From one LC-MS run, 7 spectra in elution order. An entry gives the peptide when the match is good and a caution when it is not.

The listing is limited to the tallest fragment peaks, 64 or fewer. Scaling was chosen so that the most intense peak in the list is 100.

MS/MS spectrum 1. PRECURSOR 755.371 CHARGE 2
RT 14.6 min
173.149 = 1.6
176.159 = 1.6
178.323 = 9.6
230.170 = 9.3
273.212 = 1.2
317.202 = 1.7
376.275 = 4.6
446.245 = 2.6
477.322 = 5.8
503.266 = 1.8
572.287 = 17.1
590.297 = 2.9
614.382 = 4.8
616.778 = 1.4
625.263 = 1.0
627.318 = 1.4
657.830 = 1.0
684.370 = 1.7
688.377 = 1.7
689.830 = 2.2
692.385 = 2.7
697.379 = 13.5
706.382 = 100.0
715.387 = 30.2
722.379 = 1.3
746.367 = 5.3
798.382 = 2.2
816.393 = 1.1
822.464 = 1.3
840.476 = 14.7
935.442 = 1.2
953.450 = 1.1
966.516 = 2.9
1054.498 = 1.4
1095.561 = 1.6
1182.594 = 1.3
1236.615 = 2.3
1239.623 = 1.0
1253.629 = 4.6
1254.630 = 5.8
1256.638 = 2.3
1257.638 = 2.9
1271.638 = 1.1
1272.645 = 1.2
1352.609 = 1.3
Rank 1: [+229.1629]-SEGS[+79.9663]PEHTK[+229.1629] - 99%
What each peak is: 230.170 -> intact tag; 317.202 -> b1; 376.275 -> y1; 446.245 -> b2; 477.322 -> y2; 503.266 -> b3; 572.287 -> b4-H3PO4; 614.382 -> y3; 706.382 -> precursor-H3PO4^2; 746.367 -> precursor-H2O^2; 798.382 -> b6-H3PO4; 822.464 -> y5-H2O; 840.476 -> y5; 935.442 -> b7-H3PO4; 966.516 -> y7-H3PO4; 1095.561 -> y8-H3PO4

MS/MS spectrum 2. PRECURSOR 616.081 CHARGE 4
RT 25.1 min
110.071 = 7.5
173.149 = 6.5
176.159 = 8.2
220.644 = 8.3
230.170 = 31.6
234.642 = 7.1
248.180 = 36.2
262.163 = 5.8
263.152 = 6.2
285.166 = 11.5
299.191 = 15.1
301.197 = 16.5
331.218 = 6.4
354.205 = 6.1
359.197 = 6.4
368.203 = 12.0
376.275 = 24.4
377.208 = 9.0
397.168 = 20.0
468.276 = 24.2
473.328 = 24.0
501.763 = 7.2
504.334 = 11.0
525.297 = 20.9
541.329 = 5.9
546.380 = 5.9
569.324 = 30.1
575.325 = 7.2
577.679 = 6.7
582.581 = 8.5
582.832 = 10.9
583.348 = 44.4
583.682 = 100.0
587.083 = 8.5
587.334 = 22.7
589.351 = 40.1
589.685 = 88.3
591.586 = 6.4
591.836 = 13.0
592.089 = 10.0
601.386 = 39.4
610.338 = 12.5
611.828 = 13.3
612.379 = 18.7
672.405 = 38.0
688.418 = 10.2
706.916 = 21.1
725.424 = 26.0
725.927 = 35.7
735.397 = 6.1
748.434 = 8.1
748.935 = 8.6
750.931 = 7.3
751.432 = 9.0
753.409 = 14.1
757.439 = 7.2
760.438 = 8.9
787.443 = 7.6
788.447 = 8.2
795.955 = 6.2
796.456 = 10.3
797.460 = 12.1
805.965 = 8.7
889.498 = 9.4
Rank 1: [+229.1629]-THTPSPTS[+79.9663]PK[+229.1629]SNSPQK[+229.1629] - 98%
What each peak is: 110.071 -> H immonium; 230.170 -> intact tag; 234.642 -> b2^2; 285.166 -> b3^2; 301.197 -> y3^2; 331.218 -> b1; 368.203 -> b5-H2O^2; 376.275 -> y1; 377.208 -> b5^2; 468.276 -> b2; 504.334 -> y2; 541.329 -> a3; 569.324 -> b3; 591.586 -> precursor-H3PO4^4; 591.836 -> precursor-H3PO4^4+i; 592.089 -> precursor-H3PO4^4+2i; 601.386 -> y3; 611.828 -> precursor-NH3^4; 672.405 -> y8^2; 688.418 -> y4; 706.916 -> y9-H3PO4^2; 735.397 -> b5-H2O; 753.409 -> b5; 757.439 -> y10-H3PO4^2; 805.965 -> y11-H3PO4^2; 889.498 -> y6

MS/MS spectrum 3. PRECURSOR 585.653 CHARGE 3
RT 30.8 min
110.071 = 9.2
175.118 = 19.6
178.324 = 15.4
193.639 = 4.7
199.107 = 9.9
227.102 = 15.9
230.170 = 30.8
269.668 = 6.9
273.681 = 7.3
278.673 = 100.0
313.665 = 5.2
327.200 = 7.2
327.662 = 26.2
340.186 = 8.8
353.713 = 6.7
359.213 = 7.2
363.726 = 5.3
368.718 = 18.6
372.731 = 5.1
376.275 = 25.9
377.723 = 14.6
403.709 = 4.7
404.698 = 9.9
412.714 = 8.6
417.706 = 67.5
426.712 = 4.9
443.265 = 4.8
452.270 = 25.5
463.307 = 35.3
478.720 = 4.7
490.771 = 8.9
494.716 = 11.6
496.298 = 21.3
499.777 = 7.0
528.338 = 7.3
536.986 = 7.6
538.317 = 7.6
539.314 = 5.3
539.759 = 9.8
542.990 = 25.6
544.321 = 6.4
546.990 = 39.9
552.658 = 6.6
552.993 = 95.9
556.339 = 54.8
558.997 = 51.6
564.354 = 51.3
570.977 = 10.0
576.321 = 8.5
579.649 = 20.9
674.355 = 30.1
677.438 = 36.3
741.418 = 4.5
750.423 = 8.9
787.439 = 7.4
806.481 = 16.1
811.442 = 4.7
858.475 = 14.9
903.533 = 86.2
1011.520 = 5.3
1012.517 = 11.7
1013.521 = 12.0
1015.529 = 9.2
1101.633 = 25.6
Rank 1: [+229.1629]-RST[+79.9663]PTPELTSK[+229.1629] - 80%; else [+229.1629]-RS[+79.9663]TPTPELTSK[+229.1629] - 15%
The fragments leave the site open.
What each peak is for the first candidate: 193.639 -> b1^2; 199.107 -> PT internal; 227.102 -> PE internal; 230.170 -> intact tag; 278.673 -> b3-H3PO4^2; 327.200 -> b4-H3PO4^2; 327.662 -> b3^2; 340.186 -> PEL internal; 376.275 -> y1; 377.723 -> b5-H3PO4^2; 417.706 -> b5-H2O^2; 426.712 -> b5^2; 443.265 -> y6-H2O^2; 452.270 -> y6^2; 463.307 -> y2; 490.771 -> b7-H3PO4^2; 539.759 -> b7^2; 552.993 -> precursor-H3PO4^3; 556.339 -> b3-H3PO4; 564.354 -> y3; 579.649 -> precursor-H2O^3; 677.438 -> y4; 806.481 -> y5; 903.533 -> y6; 1101.633 -> y8
Further peaks fit a co-eluting peptide: [+229.1629]-ELSDIAHR [z=2] - 175.118 -> y1; 496.298 -> y4; 674.355 -> b4; 787.439 -> b5; 811.442 -> y7; 858.475 -> b6

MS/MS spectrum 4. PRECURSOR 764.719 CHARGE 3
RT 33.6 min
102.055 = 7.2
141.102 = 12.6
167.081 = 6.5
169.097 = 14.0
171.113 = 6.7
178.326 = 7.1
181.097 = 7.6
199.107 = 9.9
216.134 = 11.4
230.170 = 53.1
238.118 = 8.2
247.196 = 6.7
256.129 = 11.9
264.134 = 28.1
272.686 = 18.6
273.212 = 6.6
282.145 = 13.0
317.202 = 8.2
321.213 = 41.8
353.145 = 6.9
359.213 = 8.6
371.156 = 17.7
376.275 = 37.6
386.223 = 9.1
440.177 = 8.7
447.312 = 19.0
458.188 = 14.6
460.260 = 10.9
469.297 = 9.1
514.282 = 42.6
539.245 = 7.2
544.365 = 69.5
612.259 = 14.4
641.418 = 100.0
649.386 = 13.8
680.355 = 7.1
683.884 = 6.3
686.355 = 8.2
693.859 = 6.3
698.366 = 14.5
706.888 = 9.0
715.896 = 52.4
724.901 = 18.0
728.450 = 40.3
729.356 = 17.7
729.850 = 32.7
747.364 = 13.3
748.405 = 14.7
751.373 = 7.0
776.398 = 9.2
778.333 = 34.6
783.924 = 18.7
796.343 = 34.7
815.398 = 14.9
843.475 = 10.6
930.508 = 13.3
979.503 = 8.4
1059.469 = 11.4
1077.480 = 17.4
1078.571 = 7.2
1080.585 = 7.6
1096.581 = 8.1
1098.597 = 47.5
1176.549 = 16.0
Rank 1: [+229.1629]-SS[+79.9663]QPSPTTVPASDSPPAK[+229.1629] - 95%
What each peak is: 141.102 -> PA-CO internal; 169.097 -> PA internal; 171.113 -> PT-CO internal; 181.097 -> PT-H2O internal; 199.107 -> PT internal; 230.170 -> intact tag; 238.118 -> PAS-H2O internal; 256.129 -> PAS internal; 264.134 -> PSP-H2O internal; 272.686 -> y3^2; 282.145 -> PSP internal; 317.202 -> b1; 321.213 -> y4^2; 371.156 -> PASD internal; 376.275 -> y1; 386.223 -> b2-H3PO4; 447.312 -> y2; 458.188 -> PASDS internal; 514.282 -> b3-H3PO4; 544.365 -> y3; 612.259 -> b3; 641.418 -> y4; 698.366 -> b5-H3PO4; 728.450 -> y5; 778.333 -> b5-H2O; 796.343 -> b5; 843.475 -> y6; 930.508 -> y7; 1077.480 -> b8-H2O; 1080.585 -> y9-H2O; 1096.581 -> b9-H3PO4; 1098.597 -> y9; 1176.549 -> b9-H2O

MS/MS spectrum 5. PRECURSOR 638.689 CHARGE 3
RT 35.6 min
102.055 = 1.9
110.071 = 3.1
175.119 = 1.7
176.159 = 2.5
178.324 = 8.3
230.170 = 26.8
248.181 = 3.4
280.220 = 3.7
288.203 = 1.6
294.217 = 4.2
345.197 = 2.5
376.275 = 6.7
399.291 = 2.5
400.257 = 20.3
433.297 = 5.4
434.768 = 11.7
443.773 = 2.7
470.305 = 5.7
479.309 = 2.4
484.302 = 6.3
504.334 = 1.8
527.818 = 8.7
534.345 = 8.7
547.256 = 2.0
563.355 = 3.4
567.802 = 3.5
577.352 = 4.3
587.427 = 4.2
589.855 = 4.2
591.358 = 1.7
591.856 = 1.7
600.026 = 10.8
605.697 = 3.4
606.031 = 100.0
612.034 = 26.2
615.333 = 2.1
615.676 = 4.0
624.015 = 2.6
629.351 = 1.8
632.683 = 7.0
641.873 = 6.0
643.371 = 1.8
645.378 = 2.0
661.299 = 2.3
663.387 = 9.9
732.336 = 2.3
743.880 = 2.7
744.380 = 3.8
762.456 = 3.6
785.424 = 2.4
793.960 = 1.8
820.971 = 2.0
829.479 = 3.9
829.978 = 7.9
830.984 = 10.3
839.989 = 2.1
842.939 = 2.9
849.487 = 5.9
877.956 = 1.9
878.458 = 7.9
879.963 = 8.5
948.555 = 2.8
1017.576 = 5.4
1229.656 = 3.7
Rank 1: [+229.1629]-K[+229.1629]PDS[+79.9663]VSVETGK[+229.1629] - 99%
What each peak is: 102.055 -> E immonium; 230.170 -> intact tag; 294.217 -> b1^2; 376.275 -> y1; 400.257 -> b3^2; 433.297 -> y2; 434.768 -> b4-H3PO4^2; 484.302 -> b5-H3PO4^2; 527.818 -> b6-H3PO4^2; 534.345 -> y3; 567.802 -> b6-H2O^2; 577.352 -> b7-H3PO4^2; 587.427 -> b1; 606.031 -> precursor-H3PO4^3; 615.333 -> y10-H3PO4^2; 632.683 -> precursor-H2O^3; 641.873 -> b8-H3PO4^2; 645.378 -> y4-H2O; 663.387 -> y4; 762.456 -> y5; 849.487 -> y6; 948.555 -> y7; 1017.576 -> y8-H3PO4; 1229.656 -> y10-H3PO4

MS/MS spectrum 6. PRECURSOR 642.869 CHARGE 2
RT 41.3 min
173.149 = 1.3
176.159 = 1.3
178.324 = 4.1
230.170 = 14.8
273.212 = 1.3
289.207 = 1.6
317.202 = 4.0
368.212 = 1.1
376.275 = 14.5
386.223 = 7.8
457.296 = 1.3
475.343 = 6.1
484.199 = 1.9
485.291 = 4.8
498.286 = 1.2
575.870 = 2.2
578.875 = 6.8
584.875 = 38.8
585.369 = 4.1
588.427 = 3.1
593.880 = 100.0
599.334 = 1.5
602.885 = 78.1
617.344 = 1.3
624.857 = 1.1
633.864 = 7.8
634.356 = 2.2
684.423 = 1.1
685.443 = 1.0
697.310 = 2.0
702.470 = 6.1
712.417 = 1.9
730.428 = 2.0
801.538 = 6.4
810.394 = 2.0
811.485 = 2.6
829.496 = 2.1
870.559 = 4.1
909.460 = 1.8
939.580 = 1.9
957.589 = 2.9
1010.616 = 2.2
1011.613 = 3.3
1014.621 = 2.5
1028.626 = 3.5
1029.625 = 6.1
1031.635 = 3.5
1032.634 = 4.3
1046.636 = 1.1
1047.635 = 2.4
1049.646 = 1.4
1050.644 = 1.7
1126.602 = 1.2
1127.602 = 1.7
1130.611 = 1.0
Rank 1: [+229.1629]-SS[+79.9663]VNLVK[+229.1629] - 98%
What each peak is: 230.170 -> intact tag; 289.207 -> a1; 317.202 -> b1; 376.275 -> y1; 386.223 -> b2-H3PO4; 475.343 -> y2; 484.199 -> b2; 485.291 -> b3-H3PO4; 588.427 -> y3; 593.880 -> precursor-H3PO4^2; 599.334 -> b4-H3PO4; 633.864 -> precursor-H2O^2; 634.356 -> precursor-NH3^2; 685.443 -> y4-NH3; 697.310 -> b4; 702.470 -> y4; 712.417 -> b5-H3PO4; 801.538 -> y5; 810.394 -> b5; 811.485 -> b6-H3PO4; 870.559 -> y6-H3PO4; 909.460 -> b6

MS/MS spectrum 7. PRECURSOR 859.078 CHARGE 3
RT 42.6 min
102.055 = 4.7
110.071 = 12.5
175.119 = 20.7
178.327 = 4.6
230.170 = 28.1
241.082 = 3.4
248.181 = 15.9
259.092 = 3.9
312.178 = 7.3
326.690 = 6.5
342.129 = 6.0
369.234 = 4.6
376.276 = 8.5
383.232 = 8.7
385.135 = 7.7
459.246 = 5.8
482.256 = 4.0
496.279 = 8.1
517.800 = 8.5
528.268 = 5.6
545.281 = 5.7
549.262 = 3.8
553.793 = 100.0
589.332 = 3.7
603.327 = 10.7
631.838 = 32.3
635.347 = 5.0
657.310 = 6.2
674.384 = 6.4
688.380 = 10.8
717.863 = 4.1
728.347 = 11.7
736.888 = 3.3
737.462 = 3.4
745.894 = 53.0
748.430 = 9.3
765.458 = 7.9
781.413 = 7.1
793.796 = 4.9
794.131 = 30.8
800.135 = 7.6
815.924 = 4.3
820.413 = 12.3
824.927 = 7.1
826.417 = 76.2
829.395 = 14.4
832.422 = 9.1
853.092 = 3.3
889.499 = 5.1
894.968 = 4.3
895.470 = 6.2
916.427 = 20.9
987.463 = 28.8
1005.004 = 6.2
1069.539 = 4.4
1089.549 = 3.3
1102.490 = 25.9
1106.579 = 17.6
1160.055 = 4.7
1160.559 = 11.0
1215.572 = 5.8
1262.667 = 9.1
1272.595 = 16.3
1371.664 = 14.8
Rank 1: [+229.1629]-HRELPEDVGLDASTAES[+79.9663]FHR - 99%
What each peak is: 102.055 -> E immonium; 110.071 -> H immonium; 175.119 -> y1; 230.170 -> intact tag; 312.178 -> y2; 326.690 -> b3^2; 342.129 -> PED internal; 383.232 -> b4^2; 459.246 -> y3; 496.279 -> b6^2; 528.268 -> y4-H3PO4; 545.281 -> b7-NH3^2; 553.793 -> b7^2; 603.327 -> b8^2; 631.838 -> b9^2; 635.347 -> b3-NH3; 657.310 -> y5-H3PO4; 688.380 -> b10^2; 728.347 -> y6-H3PO4; 736.888 -> b11-H2O^2; 737.462 -> a4; 745.894 -> b11^2; 748.430 -> b4-NH3; 765.458 -> b4; 781.413 -> b12^2; 815.924 -> b13-H2O^2; 824.927 -> b13^2; 826.417 -> precursor-H3PO4^3; 829.395 -> y7-H3PO4; 916.427 -> y8-H3PO4; 987.463 -> y9-H3PO4; 1089.549 -> b7-NH3; 1102.490 -> y10-H3PO4; 1106.579 -> b7; 1215.572 -> y11-H3PO4; 1262.667 -> b9; 1272.595 -> y12-H3PO4; 1371.664 -> y13-H3PO4

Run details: The biological material was derived from Mus musculus. Enzyme used for proteolysis: trypsin. For these measurements the instrument was Orbitrap Fusion Lumos.